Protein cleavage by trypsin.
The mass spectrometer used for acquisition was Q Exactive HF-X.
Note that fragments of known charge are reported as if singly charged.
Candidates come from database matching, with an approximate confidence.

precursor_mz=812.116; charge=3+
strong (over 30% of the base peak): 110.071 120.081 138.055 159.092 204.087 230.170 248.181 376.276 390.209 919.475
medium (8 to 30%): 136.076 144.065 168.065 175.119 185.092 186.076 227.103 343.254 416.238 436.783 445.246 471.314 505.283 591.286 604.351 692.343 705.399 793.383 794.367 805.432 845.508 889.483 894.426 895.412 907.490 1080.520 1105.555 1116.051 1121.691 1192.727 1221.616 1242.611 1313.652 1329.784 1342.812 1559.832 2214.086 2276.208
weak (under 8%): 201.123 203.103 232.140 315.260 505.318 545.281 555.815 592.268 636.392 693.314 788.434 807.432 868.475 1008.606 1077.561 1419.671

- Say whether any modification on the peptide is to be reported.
  Yes - a TMT 6/10/11-plex tag on the N-terminus and a TMT 6/10/11-plex tag on K15.

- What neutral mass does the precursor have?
  Evaluating 3 × (m/z − 1.00728) gives 2433.326 Da.

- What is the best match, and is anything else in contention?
  #1 [TMT6plex]-ADEFLNWHALFESIK[TMT6plex]R: 99%

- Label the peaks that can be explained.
  110.07 imm H, 230.17 intact tag, 120.08 imm F, 919.48 b6, 159.09 imm W, 175.12 y1, 1192.73 y8, 1329.78 y9, 692.34 b4, 1105.56 b7, 805.43 b5, 1242.61 b8, 1121.69 y7, 416.24 b2, 1313.65 b9, 1077.56 a7, 545.28 b3, 1008.61 y6

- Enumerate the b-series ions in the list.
  b2, b3, b4, b5, b6, b7, b8 and b9.

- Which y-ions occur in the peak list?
  y1, y6, y7, y8 and y9.

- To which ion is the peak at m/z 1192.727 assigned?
  The signal at m/z 1192.727 corresponds to y8, namely the last 8 residues (ALFESIKR), charge 1+.

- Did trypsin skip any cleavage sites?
  The peptide has 1, after K15.